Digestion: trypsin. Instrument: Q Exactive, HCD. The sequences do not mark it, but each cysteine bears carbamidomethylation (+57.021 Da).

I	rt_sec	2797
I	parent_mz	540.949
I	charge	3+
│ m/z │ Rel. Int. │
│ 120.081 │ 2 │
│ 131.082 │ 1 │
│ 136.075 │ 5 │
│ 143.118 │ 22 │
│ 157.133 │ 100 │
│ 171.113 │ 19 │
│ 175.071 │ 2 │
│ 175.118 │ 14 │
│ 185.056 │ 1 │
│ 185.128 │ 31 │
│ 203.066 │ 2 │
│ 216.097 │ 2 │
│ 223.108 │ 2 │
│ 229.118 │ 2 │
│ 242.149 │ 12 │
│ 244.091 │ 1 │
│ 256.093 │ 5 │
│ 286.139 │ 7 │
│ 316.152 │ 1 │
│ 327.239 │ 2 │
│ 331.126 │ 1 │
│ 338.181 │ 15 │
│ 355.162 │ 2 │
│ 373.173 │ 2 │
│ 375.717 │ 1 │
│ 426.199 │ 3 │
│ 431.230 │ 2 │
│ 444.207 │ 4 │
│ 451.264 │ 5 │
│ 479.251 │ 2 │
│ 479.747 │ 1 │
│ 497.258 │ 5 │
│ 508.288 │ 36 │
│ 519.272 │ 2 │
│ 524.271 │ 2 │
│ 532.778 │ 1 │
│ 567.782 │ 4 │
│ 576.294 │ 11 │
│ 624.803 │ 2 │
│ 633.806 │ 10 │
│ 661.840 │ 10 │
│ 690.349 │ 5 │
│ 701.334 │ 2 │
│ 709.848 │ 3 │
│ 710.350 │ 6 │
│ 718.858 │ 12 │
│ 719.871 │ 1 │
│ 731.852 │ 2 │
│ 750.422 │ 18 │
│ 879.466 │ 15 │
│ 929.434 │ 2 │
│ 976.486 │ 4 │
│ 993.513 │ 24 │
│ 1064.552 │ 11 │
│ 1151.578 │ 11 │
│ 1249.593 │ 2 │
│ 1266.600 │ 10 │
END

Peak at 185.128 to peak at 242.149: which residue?
That is a gap of 57.021, so it matches glycine (G) (residue mass 57.021).

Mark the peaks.
136.075 -> immonium Y, 143.118 -> internal-LG-CO, 157.133 -> a2, 171.113 -> internal-LG, 175.071 -> internal-DS-CO, 175.118 -> y1, 185.056 -> internal-DS-H2O, 185.128 -> b2, 203.066 -> internal-DS, 216.097 -> internal-NE-CO, 229.118 -> internal-LD, 242.149 -> b3, 244.091 -> internal-NE, 286.139 -> internal-GLD, 316.152 -> internal-LDS, 338.181 -> y2, 373.173 -> internal-GLDS, 375.717 -> y5^2+, 431.230 -> y6-H2O^2+, 451.264 -> y3, 497.258 -> y7^2+, 508.288 -> y4, 532.778 -> y8^2+, 567.782 -> y9-NH3^2+, 576.294 -> y9^2+, 624.803 -> y10-H2O^2+, 633.806 -> y10^2+, 690.349 -> y11^2+, 709.848 -> y12-H2O^2+, 710.350 -> y12-NH3^2+, 718.858 -> y12^2+, 750.422 -> y5, 879.466 -> y6, 976.486 -> y7-NH3, 993.513 -> y7, 1064.552 -> y8, 1151.578 -> y9, 1266.600 -> y10

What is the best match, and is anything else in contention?
ALGLDSANEK[GG]GLYR
Posterior probability: 0.99

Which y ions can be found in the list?
y1, y2, y3, y4, y5, y6, y7, y8, y9, y10, y11 and y12.

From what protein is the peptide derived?
Peptidyl-prolyl cis-trans isomerase FKBP5 (Fkbp5, Q64378), residues 343 to 356.